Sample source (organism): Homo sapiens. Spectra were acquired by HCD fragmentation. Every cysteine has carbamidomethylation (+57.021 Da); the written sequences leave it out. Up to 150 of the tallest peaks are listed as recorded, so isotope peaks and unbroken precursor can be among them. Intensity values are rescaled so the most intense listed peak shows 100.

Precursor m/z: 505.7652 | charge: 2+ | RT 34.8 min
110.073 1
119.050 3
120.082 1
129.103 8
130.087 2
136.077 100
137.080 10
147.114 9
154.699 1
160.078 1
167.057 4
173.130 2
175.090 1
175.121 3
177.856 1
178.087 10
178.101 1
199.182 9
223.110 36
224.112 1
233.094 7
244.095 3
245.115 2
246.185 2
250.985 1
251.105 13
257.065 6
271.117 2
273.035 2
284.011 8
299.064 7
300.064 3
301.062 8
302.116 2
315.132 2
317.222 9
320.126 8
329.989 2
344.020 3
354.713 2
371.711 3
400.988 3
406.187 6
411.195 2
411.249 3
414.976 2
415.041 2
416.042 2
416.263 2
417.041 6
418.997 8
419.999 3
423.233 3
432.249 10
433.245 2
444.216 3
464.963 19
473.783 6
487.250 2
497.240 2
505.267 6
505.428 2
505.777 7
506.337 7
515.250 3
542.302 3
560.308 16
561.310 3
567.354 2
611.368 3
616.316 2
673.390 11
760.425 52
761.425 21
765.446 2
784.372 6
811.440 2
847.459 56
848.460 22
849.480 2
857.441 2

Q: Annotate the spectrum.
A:
mz,ion
129.10,y1-H2O
130.09,y1-NH3
136.08,imm. Y
137.08,imm. Y M+1
147.11,y1
223.11,a2
224.11,a2 M+1
233.09,b2-H2O
244.10,int QD
246.19,y2
251.11,b2
315.13,int QDA
317.22,y3
320.13,b3-H2O
371.71,y7-H2O(2+)
432.25,y4
542.30,y5-H2O
560.31,y5
561.31,y5 M+1
673.39,y6
760.43,y7
761.43,y7 M+1
847.46,y8
848.46,y8 M+1

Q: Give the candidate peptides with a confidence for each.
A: YSSLQDAVK
Estimated confidence: confident, 99%

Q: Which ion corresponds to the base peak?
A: At m/z 136.077 the ion is imm. Y, which denotes the immonium ion of tyrosine.